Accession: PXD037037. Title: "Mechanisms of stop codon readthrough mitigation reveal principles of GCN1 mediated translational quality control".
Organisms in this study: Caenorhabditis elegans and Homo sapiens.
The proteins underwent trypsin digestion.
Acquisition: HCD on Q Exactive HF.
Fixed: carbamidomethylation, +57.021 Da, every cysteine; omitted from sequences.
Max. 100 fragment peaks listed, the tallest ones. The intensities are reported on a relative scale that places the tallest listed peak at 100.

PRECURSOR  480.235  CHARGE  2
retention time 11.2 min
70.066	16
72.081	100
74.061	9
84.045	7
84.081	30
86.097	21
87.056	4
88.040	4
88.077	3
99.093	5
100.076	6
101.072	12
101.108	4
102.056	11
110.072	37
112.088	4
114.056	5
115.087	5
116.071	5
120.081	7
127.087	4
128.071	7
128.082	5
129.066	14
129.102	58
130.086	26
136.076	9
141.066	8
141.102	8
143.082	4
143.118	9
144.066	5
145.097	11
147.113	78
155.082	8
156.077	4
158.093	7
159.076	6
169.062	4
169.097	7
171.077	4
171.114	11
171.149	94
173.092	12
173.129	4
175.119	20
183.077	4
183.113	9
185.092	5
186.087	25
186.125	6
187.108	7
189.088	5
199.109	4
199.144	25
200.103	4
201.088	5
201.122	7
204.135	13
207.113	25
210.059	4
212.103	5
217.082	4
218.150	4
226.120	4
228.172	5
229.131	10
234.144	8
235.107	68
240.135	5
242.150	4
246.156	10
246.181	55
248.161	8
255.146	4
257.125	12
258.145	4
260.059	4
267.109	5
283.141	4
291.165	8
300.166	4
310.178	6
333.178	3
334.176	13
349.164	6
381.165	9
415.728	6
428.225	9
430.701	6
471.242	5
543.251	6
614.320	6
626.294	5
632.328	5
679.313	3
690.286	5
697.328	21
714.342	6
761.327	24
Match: VVAM(ox)DHGSK (prob. 99%)
Modified residues: oxidation on M4 | Elemental formula: C39H66N12O14S | Matched intensity: 45% | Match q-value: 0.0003 | From protein: Alcohol dehydrogenase 1 (adh-1, Q17334) | Residues: 200-208 | Observed mass: 958.455 Da | Order not fixed by the main ion series: none
Fragment matches: imm(V) 72.08 | a2 171.15 | y1 147.11 | y1-H2O 129.10 | imm(H) 110.07 | imm(K-NH3) 84.08 | y1-NH3 130.09 | b2 199.14 | y7 761.33 | y7-CH4SO 697.33 | y4 428.23 | y7 2+ 381.17 | y2 234.14 | y3 291.17 | y8 2+ 430.70 | y7-CH4SO 2+ 349.16 | y5 543.25 | y6 690.29 | imm(K) 101.11 | imm(D) 88.04